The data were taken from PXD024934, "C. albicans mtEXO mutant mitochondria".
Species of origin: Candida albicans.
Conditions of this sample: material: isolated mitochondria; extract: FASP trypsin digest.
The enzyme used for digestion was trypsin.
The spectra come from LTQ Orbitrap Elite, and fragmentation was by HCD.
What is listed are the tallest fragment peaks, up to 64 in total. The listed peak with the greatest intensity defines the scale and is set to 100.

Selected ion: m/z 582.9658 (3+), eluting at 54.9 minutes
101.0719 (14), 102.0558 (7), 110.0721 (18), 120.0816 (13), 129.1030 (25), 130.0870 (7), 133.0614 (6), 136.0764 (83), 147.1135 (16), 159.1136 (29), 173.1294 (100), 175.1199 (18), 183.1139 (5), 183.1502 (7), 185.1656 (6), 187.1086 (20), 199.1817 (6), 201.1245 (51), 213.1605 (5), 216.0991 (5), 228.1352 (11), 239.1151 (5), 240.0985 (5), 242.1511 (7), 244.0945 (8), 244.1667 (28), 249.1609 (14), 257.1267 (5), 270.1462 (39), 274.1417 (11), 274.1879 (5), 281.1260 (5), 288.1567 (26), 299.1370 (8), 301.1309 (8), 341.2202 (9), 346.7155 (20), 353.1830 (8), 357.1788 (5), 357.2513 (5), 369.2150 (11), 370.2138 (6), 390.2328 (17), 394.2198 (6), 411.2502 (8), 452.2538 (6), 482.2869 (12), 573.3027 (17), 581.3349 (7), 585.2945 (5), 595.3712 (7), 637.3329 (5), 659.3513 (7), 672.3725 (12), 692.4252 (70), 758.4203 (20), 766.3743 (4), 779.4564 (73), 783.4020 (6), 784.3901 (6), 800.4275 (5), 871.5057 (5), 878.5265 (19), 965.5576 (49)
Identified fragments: 147.1135 y1 +K, 244.1667 y2 +P, 573.3027 y5 +TNN, 672.3725 y6 +V, 800.4275 y7 +Q, 257.1267 b2 +QQ, 370.2138 b3 +I, 784.3901 b7, 129.1030 y1-H2O, 130.0870 y1-NH3, 783.4020 y7-NH3, 239.1151 b2-H2O, 240.0985 b2-NH3, 353.1830 b3-NH3, 452.2538 b4-NH3, 637.3329 b6-H2O, 766.3743 b7-H2O, 101.0719 a1, 341.2202 QIV internal, 102.0558 E immonium, 136.0764 Y immonium
Best hit: QQIVADEYQVTNNPK
Posterior probability: 0.99
Calculated mass: 1745.8584 Da | Precursor mass error: +9.8 ppm | Intensity explained: 27% | Bond coverage: 8 of 14 | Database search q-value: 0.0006 | Protein match: Glutathione reductase (GLR1, Q59NQ5) | Residues: 344-358 | Species: Candida albicans | Neutral mass: 1745.876 Da
Probably co-isolated: SLSVSPLAHVR [z=2] - 175.1199 y1, 201.1245 b2, 274.1879 y2, 288.1567 b3, 411.2502 y3, 482.2869 y4, 595.3712 y5, 692.4252 y6, 779.4564 y7, 878.5265 y8, 965.5576 y9